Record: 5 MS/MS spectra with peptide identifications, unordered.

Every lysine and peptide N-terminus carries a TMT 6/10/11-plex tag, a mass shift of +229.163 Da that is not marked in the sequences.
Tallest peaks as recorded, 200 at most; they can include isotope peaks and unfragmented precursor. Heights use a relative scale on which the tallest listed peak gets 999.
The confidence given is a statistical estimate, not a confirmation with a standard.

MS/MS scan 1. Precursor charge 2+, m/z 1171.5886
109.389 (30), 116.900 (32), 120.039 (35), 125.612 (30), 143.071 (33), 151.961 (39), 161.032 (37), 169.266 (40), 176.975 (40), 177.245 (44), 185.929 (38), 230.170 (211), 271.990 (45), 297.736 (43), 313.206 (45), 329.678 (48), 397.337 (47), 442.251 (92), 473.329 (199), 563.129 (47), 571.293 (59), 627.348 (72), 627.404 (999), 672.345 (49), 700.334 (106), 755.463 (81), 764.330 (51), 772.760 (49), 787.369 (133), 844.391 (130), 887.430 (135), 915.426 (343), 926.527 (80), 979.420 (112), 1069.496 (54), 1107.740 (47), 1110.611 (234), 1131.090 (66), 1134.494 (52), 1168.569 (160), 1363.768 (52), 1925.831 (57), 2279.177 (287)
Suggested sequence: M(ox)EEESGAPGVPSGNGAPGPK
Estimated confidence: 90%
Theoretical neutral mass: 2341.1626 Da | Source protein: Heterogeneous nuclear ribonucleoprotein M (HNRNPM, A0A8C0NIT9) | Precursor neutral mass: 2341.163 Da
Peak labels:
473.33  y2
627.40  y4
755.46  y6
926.53  y8
1110.61  y10
764.33  b4
979.42  b7
442.25  b2-64
571.29  b3-64
700.33  b4-64
787.37  b5-64
844.39  b6-64
915.43  b7-64
1069.50  b9-64
1168.57  b10-64
230.17  cleaved tag

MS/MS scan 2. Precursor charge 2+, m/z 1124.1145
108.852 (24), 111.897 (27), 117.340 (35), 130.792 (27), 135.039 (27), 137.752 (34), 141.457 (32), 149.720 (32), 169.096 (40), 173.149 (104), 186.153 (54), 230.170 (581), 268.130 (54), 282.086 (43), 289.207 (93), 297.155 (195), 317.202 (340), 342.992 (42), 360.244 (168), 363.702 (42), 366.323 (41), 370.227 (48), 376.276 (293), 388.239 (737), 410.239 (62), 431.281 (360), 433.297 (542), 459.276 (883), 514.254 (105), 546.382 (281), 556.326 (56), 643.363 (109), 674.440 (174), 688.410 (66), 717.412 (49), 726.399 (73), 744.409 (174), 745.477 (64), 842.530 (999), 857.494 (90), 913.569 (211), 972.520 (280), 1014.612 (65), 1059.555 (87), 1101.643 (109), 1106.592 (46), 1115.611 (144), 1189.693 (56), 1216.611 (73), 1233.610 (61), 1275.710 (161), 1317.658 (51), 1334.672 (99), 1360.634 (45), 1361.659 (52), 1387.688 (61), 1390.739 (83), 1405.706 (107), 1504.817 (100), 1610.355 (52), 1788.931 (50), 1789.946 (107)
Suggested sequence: SAAPSTLDSSSTAPAQLGK
Estimated confidence: 99%
Theoretical neutral mass: 2246.2160 Da | Source protein: Signal recognition particle receptor subunit beta (SRPRB, A0A8C0MVG1) | Precursor neutral mass: 2246.214 Da
Peak labels:
376.28  y1
433.30  y2
546.38  y3
674.44  y4
745.48  y5
842.53  y6
913.57  y7
1014.61  y8
1101.64  y9
1275.71  y11
1390.74  y12
317.20  b1
388.24  b2
459.28  b3
556.33  b4
643.36  b5
744.41  b6
857.49  b7
972.52  b8
1059.56  b9
1233.61  b11
1334.67  b12
1405.71  b13
370.23  b2-18
726.40  b6-18
1387.69  b13-18
289.21  a1
360.24  a2
431.28  a3
1115.61  parent-17^2
169.10  int AP
297.16  int PAQ
410.24  int PAQL
514.25  int PSTLD
230.17  cleaved tag

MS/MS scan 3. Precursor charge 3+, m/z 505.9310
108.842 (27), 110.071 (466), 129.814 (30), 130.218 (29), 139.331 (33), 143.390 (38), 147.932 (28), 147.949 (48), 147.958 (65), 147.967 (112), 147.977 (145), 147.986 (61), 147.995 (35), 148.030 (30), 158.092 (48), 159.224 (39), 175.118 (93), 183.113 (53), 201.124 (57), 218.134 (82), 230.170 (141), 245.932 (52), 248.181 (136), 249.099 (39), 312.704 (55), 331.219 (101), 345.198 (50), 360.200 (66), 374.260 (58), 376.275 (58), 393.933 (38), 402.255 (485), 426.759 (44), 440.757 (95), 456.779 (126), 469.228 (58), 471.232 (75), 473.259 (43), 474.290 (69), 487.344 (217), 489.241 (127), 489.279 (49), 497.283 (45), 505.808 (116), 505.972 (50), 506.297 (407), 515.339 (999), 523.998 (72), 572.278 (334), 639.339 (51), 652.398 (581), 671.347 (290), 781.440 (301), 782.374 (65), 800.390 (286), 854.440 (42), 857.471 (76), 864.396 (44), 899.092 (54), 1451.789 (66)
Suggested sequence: TAIHEVM(ox)EQGR
Estimated confidence: 99%
Theoretical neutral mass: 1514.7714 Da | Precursor neutral mass: 1514.771 Da
Peak labels:
175.12  y1
360.20  y3
489.24  y4
864.40  y7
331.22  b1
402.26  b2
515.34  b3
652.40  b4
781.44  b5
440.76  b6^2
671.35  b10^2
158.09  y1-17
471.23  y4-18
572.28  y5-64
800.39  y7-64
374.26  a2
487.34  a3
110.07  Imm-H
230.17  cleaved tag

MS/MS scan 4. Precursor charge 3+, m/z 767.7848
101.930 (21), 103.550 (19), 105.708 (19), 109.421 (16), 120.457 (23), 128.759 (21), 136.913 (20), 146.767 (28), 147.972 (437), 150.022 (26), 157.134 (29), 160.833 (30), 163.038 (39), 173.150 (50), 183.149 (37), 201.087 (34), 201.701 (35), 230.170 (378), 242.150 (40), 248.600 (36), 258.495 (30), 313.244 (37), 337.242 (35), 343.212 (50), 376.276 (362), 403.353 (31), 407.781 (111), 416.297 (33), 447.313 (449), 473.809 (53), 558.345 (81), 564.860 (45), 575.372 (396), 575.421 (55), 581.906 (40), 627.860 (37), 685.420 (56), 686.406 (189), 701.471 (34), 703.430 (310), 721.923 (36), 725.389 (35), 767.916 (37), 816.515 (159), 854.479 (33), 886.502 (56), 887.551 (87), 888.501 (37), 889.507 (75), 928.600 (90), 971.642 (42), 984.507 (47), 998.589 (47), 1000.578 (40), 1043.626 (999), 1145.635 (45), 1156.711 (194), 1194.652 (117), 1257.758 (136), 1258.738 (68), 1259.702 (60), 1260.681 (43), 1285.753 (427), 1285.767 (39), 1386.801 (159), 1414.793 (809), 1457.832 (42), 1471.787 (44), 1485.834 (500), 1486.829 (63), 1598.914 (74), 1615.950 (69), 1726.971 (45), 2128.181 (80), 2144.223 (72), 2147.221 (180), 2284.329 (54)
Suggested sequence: NKLNDLEEALQQAK
Estimated confidence: 99%
Theoretical neutral mass: 2300.3308 Da | Source protein: Keratin, type II cytoskeletal 2 epidermal (KRT2, P35908) | Precursor neutral mass: 2300.333 Da
Peak labels:
376.28  y1
447.31  y2
575.37  y3
703.43  y4
816.52  y5
887.55  y6
1145.64  y8
701.47  b2
407.78  b3^2
928.60  b4
1043.63  b5
1156.71  b6
1285.75  b7
1414.79  b8
1485.83  b9
1598.91  b10
1726.97  b11
558.35  y3-17
685.42  y4-18
686.41  y4-17
998.59  y7-18
1257.76  a7
1386.80  a8
1457.83  a9
201.09  int EA
242.15  int LQ
230.17  cleaved tag
1486.83  b9 iso1

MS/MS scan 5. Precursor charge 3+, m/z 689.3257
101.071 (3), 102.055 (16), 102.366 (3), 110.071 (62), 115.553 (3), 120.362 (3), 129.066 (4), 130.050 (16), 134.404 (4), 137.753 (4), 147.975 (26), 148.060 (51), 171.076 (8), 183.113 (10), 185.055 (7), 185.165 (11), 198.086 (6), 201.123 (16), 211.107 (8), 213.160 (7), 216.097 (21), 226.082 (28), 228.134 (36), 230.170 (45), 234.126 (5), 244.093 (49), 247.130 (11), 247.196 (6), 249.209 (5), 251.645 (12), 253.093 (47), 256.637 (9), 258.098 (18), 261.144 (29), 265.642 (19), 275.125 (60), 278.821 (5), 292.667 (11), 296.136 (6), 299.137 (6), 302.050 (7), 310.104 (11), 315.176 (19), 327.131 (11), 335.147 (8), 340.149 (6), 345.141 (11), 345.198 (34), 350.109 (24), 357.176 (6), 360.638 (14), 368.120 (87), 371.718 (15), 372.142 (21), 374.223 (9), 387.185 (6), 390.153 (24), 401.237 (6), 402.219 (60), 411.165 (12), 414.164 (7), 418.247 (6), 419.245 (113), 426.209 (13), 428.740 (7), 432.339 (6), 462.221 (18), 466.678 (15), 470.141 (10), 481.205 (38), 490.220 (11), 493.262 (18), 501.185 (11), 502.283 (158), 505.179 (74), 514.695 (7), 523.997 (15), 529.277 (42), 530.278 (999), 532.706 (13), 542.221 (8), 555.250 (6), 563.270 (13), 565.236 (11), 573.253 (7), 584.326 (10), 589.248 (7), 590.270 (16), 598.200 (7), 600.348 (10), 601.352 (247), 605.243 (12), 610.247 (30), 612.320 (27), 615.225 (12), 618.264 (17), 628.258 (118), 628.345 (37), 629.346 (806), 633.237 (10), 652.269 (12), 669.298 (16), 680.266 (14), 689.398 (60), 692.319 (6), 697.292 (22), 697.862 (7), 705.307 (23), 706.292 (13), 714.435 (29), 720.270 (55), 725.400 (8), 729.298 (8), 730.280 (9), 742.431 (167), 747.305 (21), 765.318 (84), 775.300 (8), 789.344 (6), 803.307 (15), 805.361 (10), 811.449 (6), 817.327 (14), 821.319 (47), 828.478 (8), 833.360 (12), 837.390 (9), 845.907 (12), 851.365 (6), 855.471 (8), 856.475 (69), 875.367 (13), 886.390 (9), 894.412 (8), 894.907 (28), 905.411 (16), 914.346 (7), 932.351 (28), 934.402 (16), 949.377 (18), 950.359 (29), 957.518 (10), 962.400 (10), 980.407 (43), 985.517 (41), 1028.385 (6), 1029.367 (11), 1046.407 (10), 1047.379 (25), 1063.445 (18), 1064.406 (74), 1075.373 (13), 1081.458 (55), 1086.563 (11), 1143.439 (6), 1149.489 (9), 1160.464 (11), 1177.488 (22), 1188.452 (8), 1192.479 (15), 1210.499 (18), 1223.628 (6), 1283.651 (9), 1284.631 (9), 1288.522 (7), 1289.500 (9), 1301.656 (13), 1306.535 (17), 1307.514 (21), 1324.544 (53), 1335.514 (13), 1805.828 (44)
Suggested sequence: DGQVINETSQHHDDLE
Estimated confidence: 99%
Theoretical neutral mass: 2064.9551 Da | Precursor neutral mass: 2064.955 Da
Peak labels:
148.06  y1
261.14  y2
628.26  y5
765.32  y6
980.41  y8
1081.46  y9
1210.50  y10
1324.54  y11
345.20  b1
402.22  b2
530.28  b3
629.35  b4
742.43  b5
856.48  b6
985.52  b7
1086.56  b8
1301.66  b10
845.91  b13^2
1805.83  b14
130.05  y1-18
610.25  y5-18
747.31  y6-18
875.37  y7-18
962.40  y8-18
1063.45  y9-18
1192.48  y10-18
1306.54  y11-18
1307.51  y11-17
612.32  b4-17
725.40  b5-17
1283.65  b10-18
1284.63  b10-17
837.39  b13-17^2
894.41  b14-18^2
894.91  b14-17^2
374.22  a2
502.28  a3
601.35  a4
714.44  a5
828.48  a6
957.52  a7
185.17  int VI-28
198.09  int SQ-18
213.16  int VI
216.10  int SQ
226.08  int NE-18
228.13  int QV
244.09  int NE
247.13  int HH-28
253.09  int HD
275.13  int HH
327.13  int NET-18
345.14  int NET
357.18  int INE
368.12  int HDD
390.15  int HHD
481.21  int HDDL
490.22  int SQHH
505.18  int HHDD
101.07  Imm-Q
102.06  Imm-E
110.07  Imm-H
230.17  cleaved tag

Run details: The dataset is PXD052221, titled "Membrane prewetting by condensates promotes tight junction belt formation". Sampled organism(s): Canis lupus familiaris. Digestion protease: trypsin. Instrument = Orbitrap Fusion Lumos.